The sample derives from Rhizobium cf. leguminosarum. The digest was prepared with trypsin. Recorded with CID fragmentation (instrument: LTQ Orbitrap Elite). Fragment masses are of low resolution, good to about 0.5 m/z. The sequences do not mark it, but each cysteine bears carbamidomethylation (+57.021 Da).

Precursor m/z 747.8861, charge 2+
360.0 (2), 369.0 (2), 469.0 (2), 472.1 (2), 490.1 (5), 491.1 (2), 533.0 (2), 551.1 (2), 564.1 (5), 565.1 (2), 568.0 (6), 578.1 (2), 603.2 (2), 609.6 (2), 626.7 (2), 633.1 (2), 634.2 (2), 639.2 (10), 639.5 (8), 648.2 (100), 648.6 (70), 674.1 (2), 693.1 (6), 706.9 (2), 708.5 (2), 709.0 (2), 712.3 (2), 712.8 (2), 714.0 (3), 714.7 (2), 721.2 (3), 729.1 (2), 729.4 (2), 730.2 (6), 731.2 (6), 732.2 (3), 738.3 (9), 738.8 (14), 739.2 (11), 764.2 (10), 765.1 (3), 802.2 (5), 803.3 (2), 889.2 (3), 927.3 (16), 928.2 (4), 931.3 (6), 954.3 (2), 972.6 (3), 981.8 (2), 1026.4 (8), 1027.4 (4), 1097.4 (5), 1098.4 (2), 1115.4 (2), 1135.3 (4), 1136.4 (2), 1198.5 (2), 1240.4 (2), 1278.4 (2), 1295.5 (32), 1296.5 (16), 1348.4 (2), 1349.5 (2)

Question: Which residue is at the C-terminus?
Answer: That is lysine (K).

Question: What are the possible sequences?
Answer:
  AQPTAVYAEGFNVK (0.90)

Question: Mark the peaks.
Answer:
  360.0 y3+ +NVK
  564.1 y5+ +GF
  693.1 y6+ +E
  764.2 y7+ +A
  927.3 y8+ +Y
  1026.4 y9+ +V
  1097.4 y10+ +A
  1295.5 y12+ +PT
  648.2 y12++
  712.3 y13++ +Q
  469.0 b5+
  568.0 b6+ +V
  731.2 b7+ +Y
  802.2 b8+ +A
  931.3 b9+ +E
  1135.3 b11+ +GF
  1348.4 b13+ +NV
  490.1 y4-NH3+
  639.2 y12-H2O++
  551.1 b6-NH3+
  738.8 parent-H2O++
  491.1 y4-NH3+ iso1
  565.1 y5+ iso1
  732.2 b7+ iso1
  765.1 y7+ iso1
  803.3 b8+ iso1
  928.2 y8+ iso1
  1027.4 y9+ iso1
  1098.4 y10+ iso1
  1136.4 b11+ iso1
  1296.5 y12+ iso1
  1349.5 b13+ iso1

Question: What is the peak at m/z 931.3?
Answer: That's b9+ at m/z 931.3, in other words the first 9 residues (AQPTAVYAE), charge 1+.

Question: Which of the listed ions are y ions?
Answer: y3, y5, y6, y7, y8, y9, y10, y12 and y13.